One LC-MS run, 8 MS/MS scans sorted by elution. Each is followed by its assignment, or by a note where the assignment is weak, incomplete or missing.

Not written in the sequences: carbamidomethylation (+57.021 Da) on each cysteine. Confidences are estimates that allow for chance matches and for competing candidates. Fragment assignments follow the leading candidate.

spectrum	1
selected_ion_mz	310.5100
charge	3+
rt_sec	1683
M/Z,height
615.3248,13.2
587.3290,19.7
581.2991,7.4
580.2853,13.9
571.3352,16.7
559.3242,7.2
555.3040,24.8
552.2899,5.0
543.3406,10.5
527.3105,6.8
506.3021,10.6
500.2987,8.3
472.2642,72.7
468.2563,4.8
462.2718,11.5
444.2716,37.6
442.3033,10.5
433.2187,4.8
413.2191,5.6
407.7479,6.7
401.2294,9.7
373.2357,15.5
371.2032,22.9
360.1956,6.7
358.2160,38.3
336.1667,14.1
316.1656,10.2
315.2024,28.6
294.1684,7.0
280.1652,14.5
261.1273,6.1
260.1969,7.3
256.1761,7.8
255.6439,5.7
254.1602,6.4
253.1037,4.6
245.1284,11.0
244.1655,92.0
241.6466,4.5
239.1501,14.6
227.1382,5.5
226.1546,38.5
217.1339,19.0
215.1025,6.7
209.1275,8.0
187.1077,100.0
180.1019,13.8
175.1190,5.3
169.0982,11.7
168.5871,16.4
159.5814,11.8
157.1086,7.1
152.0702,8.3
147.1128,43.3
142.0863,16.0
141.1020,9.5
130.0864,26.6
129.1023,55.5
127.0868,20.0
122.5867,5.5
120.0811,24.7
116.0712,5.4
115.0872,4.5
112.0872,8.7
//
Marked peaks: y1 +K 147.1128, y2 +P 244.1655, y2^2 122.5867, y3 +A 315.2024, y4 +F 462.2718, y5 +P 559.3242, y5^2 280.1652, y6^2 +R 358.2160, y7^2 +V 407.7479, b2 +DV 215.1025, b3 +R 371.2032, b4 +P 468.2563, b5 +F 615.3248, y1-H2O 129.1023, y1-NH3 130.0864, y2-H2O 226.1546, y2-NH3 227.1382, a2 187.1077, a5 587.3290, int AP-CO 141.1020, int AP 169.0982, int PF-CO 217.1339, int PF 245.1284, int RP 254.1602, int VR 256.1761, int PFA 316.1656, int RPF 401.2294, int PFAP 413.2191, int RPFA 472.2642, int VRPF 500.2987, immonium R-NH3 112.0872, immonium F 120.0811
Possible identities:
1) DVRPFAPK (high, 99%)
Share of listed intensity explained: 68%
Protein: U5 small nuclear ribonucleoprotein 40 kDa protein (SNRNP40, Q96DI7)

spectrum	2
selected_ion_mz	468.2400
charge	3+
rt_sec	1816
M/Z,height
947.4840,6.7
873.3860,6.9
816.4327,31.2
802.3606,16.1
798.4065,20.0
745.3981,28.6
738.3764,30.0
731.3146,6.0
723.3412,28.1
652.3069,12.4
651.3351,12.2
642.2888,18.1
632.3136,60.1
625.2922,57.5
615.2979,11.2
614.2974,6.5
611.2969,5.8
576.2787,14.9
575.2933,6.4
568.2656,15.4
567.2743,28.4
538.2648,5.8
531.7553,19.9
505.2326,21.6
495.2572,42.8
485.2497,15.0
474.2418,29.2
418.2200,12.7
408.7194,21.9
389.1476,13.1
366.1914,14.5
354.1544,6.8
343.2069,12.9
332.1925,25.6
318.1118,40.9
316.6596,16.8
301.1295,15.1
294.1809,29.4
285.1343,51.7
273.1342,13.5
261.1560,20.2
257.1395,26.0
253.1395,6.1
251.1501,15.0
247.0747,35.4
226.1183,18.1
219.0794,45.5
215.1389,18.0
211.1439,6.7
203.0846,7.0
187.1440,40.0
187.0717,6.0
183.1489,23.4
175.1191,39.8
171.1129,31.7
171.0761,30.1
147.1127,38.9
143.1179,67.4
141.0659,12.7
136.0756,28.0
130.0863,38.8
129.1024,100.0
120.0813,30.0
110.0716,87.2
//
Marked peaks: y1 +K 147.1127, y2 +N 261.1560, y3 +A 332.1925, y4 +Y 495.2572, y5 +H 632.3136, y5^2 316.6596, y6 +L 745.3981, y7 +A 816.4327, y7^2 408.7194, y8 +M 947.4840, y8^2 474.2418, y9^2 +D 531.7553, y10^2 +A 567.2743, b1 +[+42.0106]-K 171.1129, y1-H2O 129.1024, y1-NH3 130.0863, a1 143.1179, int ADM 318.1118, int ADMA 389.1476, int ALHY 485.2497, immonium H 110.0716, immonium Y 136.0756
Possible identities:
1) [+42.0106]-KVADMALHYANK (fairly high, 90%)
Share of listed intensity explained: 49%
Protein: T-complex protein 1 subunit theta (CCT8, P50990)

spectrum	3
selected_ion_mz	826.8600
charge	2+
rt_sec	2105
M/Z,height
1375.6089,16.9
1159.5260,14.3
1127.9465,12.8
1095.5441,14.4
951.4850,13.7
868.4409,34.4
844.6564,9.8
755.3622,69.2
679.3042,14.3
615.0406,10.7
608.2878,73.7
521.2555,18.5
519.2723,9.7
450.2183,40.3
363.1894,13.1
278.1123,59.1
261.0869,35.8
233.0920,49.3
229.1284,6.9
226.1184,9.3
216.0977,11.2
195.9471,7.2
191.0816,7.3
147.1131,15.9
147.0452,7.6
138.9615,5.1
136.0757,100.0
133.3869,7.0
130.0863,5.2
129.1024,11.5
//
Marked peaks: y1 +K 147.1131, y3 +TD 363.1894, y4 +S 450.2183, y5 +A 521.2555, y6 +S 608.2878, y7 +F 755.3622, y8 +L 868.4409, y11 +GSM[+15.9949] 1159.5260, y13 +TD 1375.6089, b2 +YN 278.1123, y1-H2O 129.1024, y1-NH3 130.0863, y13-H2O^2 679.3042, b2-NH3 261.0869, int NT 216.0977, immonium Y 136.0757
Possible identities:
1) YNTDGSM[+15.9949]LFSASTDK (high, 99%)
Share of listed intensity explained: 76%
Protein: U5 small nuclear ribonucleoprotein 40 kDa protein (SNRNP40, Q96DI7)

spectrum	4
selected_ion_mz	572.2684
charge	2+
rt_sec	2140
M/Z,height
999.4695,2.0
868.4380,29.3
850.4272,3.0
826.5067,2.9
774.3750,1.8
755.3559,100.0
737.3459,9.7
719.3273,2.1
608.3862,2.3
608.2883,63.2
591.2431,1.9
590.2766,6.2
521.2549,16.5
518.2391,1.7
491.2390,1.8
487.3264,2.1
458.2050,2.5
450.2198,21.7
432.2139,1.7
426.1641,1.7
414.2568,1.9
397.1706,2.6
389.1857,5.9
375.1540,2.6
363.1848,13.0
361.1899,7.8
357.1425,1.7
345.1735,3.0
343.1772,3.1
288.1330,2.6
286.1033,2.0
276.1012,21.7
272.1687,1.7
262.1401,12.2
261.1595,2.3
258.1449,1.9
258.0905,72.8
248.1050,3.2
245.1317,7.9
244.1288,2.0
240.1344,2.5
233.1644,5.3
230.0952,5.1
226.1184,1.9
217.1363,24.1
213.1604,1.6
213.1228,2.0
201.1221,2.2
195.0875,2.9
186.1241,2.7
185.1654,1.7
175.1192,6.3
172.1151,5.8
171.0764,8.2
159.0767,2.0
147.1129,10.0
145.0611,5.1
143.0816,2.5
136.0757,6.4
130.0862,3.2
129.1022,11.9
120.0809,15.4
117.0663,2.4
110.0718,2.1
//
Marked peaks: y1 +K 147.1129, y2 +D 262.1401, y3 +T 363.1848, y4 +S 450.2198, y5 +A 521.2549, y6 +S 608.2883, y7 +F 755.3559, y8 +L 868.4380, b2 +GS 145.0611, b3 +M 276.1012, b4 +L 389.1857, y1-H2O 129.1022, y1-NH3 130.0862, y2-H2O 244.1288, y3-H2O 345.1735, y4-H2O 432.2139, y6-H2O 590.2766, y7-H2O 737.3459, y8-H2O 850.4272, y9-H2O^2 491.2390, b3-H2O 258.0905, b5-H2O 518.2391, a2 117.0663, a3 248.1050, a4 361.1899, int SA 159.0767, int ML-CO 217.1363, int LF-CO 233.1644, int ML 245.1317, int LF 261.1595, int ASTD 375.1540, immonium F 120.0809
Possible identities:
1) GSMLFSASTDK (high, 99%)
Share of listed intensity explained: 84%
Protein: U5 small nuclear ribonucleoprotein 40 kDa protein (SNRNP40, Q96DI7)

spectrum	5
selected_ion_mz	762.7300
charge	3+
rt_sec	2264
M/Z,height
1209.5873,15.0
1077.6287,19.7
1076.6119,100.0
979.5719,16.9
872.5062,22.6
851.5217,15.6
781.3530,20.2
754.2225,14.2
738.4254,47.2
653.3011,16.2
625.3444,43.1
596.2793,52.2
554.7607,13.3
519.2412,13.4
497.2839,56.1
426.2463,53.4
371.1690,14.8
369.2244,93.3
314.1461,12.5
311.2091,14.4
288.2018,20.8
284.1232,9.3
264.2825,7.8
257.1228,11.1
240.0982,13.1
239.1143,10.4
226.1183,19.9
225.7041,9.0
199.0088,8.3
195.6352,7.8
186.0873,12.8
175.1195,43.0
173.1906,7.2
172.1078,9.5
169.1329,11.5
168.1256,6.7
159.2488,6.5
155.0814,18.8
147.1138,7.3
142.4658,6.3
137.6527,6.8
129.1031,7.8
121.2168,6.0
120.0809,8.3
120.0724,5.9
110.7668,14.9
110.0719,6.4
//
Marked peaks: y1 +R 175.1195, y3 +PP 369.2244, y4 +G 426.2463, y5 +A 497.2839, y6 +Q 625.3444, y7 +L 738.4254, y8 +L 851.5217, y10 +GA 979.5719, y11 +P 1076.6119, int GP 155.0814, int GQ 186.0873, int PGA 226.1183, int QQ 257.1228, int GQQ 314.1461
Possible identities:
1) [+42.0106]-GAGSGPGAGQQQATPGALLQAGPPR (fairly high, 90%)
Share of listed intensity explained: 57%
Protein: U5 small nuclear ribonucleoprotein 40 kDa protein (SNRNP40, Q96DI7)

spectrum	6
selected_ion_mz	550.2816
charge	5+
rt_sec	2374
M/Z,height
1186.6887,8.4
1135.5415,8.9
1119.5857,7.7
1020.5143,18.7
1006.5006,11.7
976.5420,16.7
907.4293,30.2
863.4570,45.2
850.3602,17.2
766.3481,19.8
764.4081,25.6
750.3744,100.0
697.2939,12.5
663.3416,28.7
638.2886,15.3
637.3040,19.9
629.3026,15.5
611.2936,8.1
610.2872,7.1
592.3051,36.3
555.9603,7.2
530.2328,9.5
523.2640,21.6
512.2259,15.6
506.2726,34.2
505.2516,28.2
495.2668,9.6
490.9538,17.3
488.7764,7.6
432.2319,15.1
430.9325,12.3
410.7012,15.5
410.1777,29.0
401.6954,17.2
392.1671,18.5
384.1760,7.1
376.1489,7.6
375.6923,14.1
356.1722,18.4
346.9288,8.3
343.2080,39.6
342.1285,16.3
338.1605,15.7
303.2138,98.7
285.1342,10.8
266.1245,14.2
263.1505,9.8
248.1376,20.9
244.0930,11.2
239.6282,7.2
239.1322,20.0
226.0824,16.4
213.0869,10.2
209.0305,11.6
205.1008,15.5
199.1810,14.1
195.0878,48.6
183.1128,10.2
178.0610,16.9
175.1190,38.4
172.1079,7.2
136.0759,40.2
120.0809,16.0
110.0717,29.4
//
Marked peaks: y1 +R 175.1190, y2 +K 303.2138, y5 +SSD 592.3051, y6 +A 663.3416, y7 +S 750.3744, y7^2 375.6923, y8 +I 863.4570, y8^2 432.2319, y9 +I 976.5420, y9^2 488.7764, y11 +PI 1186.6887, y14^2 +PDE 764.4081, b2 +GH 195.0878, b3 +A 266.1245, b5 +GS 410.1777, b6 +I 523.2640, b7 +N 637.3040, b8 +E 766.3481, b5-H2O 392.1671, b6-H2O 505.2516, a6 495.2668, int PD 213.0869, int NE-H2O 226.0824, int NE 244.0930, int FH 285.1342, int PDE 342.1285, int AFH 356.1722, immonium H 110.0717, immonium F 120.0809
Possible identities:
1) GHAGSINEVAFHPDEPIIISASSDKR (high, 99%)
Share of listed intensity explained: 59%
Protein: U5 small nuclear ribonucleoprotein 40 kDa protein (SNRNP40, Q96DI7)

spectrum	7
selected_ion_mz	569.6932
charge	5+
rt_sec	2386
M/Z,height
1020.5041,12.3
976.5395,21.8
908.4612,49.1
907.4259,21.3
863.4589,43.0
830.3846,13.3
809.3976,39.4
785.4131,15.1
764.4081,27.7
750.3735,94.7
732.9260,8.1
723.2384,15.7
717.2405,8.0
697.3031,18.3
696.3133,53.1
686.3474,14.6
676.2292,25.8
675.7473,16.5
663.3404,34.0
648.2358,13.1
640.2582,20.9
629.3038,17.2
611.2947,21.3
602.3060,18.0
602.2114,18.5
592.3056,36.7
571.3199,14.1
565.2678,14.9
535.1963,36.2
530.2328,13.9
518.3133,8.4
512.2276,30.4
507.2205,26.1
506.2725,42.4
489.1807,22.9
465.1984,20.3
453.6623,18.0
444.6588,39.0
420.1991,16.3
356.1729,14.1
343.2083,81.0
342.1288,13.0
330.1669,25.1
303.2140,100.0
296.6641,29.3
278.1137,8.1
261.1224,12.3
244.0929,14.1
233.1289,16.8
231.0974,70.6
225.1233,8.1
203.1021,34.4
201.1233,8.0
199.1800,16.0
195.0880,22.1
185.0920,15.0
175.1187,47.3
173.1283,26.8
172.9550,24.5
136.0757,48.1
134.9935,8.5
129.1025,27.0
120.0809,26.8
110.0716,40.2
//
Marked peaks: y1 +R 175.1187, y2 +K 303.2140, y5 +SSD 592.3056, y6 +A 663.3404, y7 +S 750.3735, y8 +I 863.4589, y9 +I 976.5395, y14^2 764.4081, b5 420.1991, b7-H2O 602.3060, int PDE 342.1288, int AFH 356.1729, immonium H 110.0716, immonium F 120.0809
Possible identities:
1) PGHAGSINEVAFHPDEPIIISASSDKR (fairly high, 90%)
Share of listed intensity explained: 31%
Protein: U5 small nuclear ribonucleoprotein 40 kDa protein (SNRNP40, Q96DI7)

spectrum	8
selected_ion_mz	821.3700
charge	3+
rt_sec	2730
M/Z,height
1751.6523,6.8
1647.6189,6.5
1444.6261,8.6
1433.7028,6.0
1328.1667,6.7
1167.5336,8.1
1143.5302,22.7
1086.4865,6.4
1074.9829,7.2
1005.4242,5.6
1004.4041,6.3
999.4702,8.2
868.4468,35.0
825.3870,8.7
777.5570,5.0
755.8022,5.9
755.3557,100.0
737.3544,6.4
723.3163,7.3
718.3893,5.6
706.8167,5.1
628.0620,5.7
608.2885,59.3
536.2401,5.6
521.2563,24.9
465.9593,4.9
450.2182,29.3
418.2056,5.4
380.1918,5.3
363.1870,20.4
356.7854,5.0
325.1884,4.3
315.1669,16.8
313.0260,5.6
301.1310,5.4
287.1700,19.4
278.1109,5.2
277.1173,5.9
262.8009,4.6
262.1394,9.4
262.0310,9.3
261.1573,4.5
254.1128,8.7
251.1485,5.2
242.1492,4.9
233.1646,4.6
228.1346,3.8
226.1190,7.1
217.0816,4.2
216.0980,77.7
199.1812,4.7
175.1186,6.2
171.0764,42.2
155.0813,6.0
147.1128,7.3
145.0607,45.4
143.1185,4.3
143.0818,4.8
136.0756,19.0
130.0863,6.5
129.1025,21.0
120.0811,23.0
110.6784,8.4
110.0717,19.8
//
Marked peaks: y1 +K 147.1128, y2 +D 262.1394, y3 +T 363.1870, y4 +S 450.2182, y5 +A 521.2563, y6 +S 608.2885, y7 +F 755.3557, y8 +L 868.4468, y11 +GSM 1143.5302, b2 +SG 145.0607, b3 +A 216.0980, b4 +V 315.1669, b8 825.3870, y1-H2O 129.1025, y1-NH3 130.0863, b14-H2O 1444.6261, a4 287.1700, int TD 217.0816, int GAV 228.1346, int LF-CO 233.1646, int LH 251.1485, int LF 261.1573, int YN 278.1109, int HY 301.1310, int ELH 380.1918, immonium H 110.0717, immonium F 120.0811, immonium Y 136.0756
Possible identities:
1) SGAVMELHYNTDGSMLFSASTDK with an M+1 precursor (medium, 80%)
2) SGAVMELHYN[+0.9840]TDGSMLFSASTDK (very low, 10%)
The 1 Da shift has two readings: isotope or deamidation.
Protein: U5 small nuclear ribonucleoprotein 40 kDa protein (SNRNP40, Q96DI7)

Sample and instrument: The sample derives from Homo sapiens. Fragmentation | HCD.